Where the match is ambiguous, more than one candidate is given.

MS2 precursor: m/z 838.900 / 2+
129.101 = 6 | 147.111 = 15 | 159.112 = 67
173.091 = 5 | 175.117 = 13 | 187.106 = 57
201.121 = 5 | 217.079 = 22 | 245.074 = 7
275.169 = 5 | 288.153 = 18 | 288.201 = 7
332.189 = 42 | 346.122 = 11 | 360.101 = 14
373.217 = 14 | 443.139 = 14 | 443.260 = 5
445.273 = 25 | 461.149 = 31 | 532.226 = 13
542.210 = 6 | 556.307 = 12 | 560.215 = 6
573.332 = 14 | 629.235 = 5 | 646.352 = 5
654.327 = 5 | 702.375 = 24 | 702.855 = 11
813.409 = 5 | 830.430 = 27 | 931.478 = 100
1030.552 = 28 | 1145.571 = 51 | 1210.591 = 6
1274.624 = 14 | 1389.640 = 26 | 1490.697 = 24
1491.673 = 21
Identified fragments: 147.111 -> y1; 275.169 -> y3; 332.189 -> y4; 445.273 -> y5; 573.332 -> y6; 702.375 -> y7; 830.430 -> y8; 931.478 -> y9; 1030.552 -> y10; 1145.571 -> y11; 1274.624 -> y12; 1389.640 -> y13; 1490.697 -> y14; 187.106 -> b2; 288.153 -> b3; 532.226 -> b5; 129.101 -> y1-18; 201.121 -> y2-17; 556.307 -> y6-17; 813.409 -> y8-17; 629.235 -> b6-18; 159.112 -> a2; 217.079 -> internal TN[Deamidated]; 245.074 -> internal N[Deamidated]E; 346.122 -> internal TN[Deamidated]E; 360.101 -> internal N[Deamidated]ED; 461.149 -> internal TN[Deamidated]ED
Candidate sequences:
1. SVTN[Deamidated]EDVTQEQLGGAK | very high
Mods: deamidation on N4 | Formula: C68H113N19O30 | Calculated mass: 1675.7901 Da | Matched intensity: 85% | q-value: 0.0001 | Protein: Propionyl-CoA carboxylase beta chain, mitochondrial (Pccb, Q99MN9) | Measured neutral mass: 1675.785 Da | Order not fixed by the main ion series: S1-V2, G14-A15

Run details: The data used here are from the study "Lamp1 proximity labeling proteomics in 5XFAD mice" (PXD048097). The biological source of the sample is Mus musculus. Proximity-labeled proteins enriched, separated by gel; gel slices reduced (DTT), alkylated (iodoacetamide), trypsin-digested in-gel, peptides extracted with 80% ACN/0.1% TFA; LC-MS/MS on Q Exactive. Experimental condition: treatment: proximity labeling with Lamp1 bait. The proteins underwent trypsin digestion. Mass spectrometer: Q Exactive. Fragmentation method: HCD.